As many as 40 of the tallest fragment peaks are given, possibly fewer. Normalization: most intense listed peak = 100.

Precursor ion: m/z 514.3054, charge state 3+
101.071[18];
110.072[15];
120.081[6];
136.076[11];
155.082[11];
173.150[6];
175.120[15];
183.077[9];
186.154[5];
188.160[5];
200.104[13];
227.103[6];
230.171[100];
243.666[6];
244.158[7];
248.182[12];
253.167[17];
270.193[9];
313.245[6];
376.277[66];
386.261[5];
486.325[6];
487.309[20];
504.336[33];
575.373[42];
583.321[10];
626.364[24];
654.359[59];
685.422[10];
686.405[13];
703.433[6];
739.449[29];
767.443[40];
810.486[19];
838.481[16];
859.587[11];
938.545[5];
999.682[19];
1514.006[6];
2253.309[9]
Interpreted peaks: y_1 = 376.277 | y_2 = 504.336 | y_3 = 575.373 | y_4 = 703.433 | b_2 = 270.193 | b_5 = 583.321 | b_6 = 654.359 | b_7 = 767.443 | b_8 = 838.481 | y_2-H2O = 486.325 | y_2-NH3 = 487.309 | y_2-NH3++ = 244.158 | y_4-H2O = 685.422 | y_4-NH3 = 686.405 | b_2-NH3 = 253.167 | b_3-H2O++ = 175.120 | a_6 = 626.364 | a_7 = 739.449 | a_8 = 810.486 | internal AQ = 200.104 | internal PE = 227.103 | imm Q = 101.071 | intact tag = 230.171
Putative IDs: {"LRPESALAQAQK(tmt)": "99%"}
Mass error: +0.5 ppm; Share of listed intensity explained: 80%; Cleavages seen: 8 of 11; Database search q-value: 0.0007; Source protein: Mitochondrial import receptor subunit TOM70 (TOMM70, O94826); Location: 430-441; Neutral mass: 1539.894 Da; Stretches of unproven order: L1-R2, P3-S5

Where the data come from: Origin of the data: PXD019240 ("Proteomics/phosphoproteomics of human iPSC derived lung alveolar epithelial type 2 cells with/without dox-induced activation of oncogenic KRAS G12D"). The sample under study is from Homo sapiens. Conditions of this sample: strain: iPSC line with NKX2-1 GFP and SFTPC tdTomato reporters; material: iPSC-derived alveolar epithelial type 2 cells; genotype: doxycycline-inducible KRAS G12D in AAVS1; extract: whole proteome; tmt mix: doxycycline vs vehicle. Peptides were produced with trypsin as the protease. Spectra were acquired on Q Exactive HF-X. Fragments with a clear isotope pattern were recalculated as singly charged ions.